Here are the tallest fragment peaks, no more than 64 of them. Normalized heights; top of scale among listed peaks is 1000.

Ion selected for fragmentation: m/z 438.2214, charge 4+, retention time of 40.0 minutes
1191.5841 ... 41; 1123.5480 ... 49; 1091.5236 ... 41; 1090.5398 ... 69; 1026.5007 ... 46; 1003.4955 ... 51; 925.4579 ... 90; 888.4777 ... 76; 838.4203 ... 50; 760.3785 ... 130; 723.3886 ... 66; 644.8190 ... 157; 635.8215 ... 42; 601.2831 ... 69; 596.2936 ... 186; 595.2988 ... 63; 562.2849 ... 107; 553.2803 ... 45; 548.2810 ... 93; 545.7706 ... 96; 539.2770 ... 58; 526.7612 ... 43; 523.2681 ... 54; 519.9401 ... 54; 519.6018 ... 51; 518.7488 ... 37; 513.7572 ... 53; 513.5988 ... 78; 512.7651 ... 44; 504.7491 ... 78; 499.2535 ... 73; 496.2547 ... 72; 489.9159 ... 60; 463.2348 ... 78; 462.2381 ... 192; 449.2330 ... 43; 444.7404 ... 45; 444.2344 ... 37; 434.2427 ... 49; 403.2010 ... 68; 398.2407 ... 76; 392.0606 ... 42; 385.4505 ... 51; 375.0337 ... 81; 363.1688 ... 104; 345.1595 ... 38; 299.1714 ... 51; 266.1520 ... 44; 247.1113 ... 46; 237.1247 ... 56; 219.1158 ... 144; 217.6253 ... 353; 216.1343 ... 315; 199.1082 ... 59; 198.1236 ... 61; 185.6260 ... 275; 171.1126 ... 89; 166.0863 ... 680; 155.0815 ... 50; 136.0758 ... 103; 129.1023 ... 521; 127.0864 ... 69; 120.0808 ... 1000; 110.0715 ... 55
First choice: SKM[Oxidation]VPTSDKGRFYAF
Confidence: 99%
PTMs: oxidation on M3; Elemental formula: C79H120N20O23S; Precursor error: +0.5 ppm; Bond coverage: 10 of 14; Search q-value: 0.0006; Source protein: Elongation factor 2 (EEF2, P13639); Position in protein: 399-413
Labelled peaks: 120.0808 immonium F, 136.0758 immonium Y, 166.0863 y1, 198.1236 b2-H2O, 199.1082 b2-NH3, 216.1343 b2, 219.1158 int M[Oxidation]V-CO, 237.1247 y2, 247.1113 int M[Oxidation]V, 299.1714 b3-CH4SO, 345.1595 b3-H2O, 363.1688 b3, 398.2407 b4-CH4SO, 434.2427 a4, 444.7404 y7++, 462.2381 b4, 463.2348 y12+++, 545.7706 y9++, 596.2936 y10++, 635.8215 y11-H2O++, 644.8190 y11++, 760.3785 y6, 888.4777 y7, 1003.4955 y8, 1090.5398 y9, 1191.5841 y10

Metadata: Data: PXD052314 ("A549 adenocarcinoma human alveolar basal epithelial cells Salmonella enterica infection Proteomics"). Species in the dataset: Escherichia coli and Homo sapiens. Sample details: strain: A549; material: cells. No protease was used to prepare these peptides. Spectra were acquired by HCD fragmentation; the instrument was Orbitrap Exploris 480.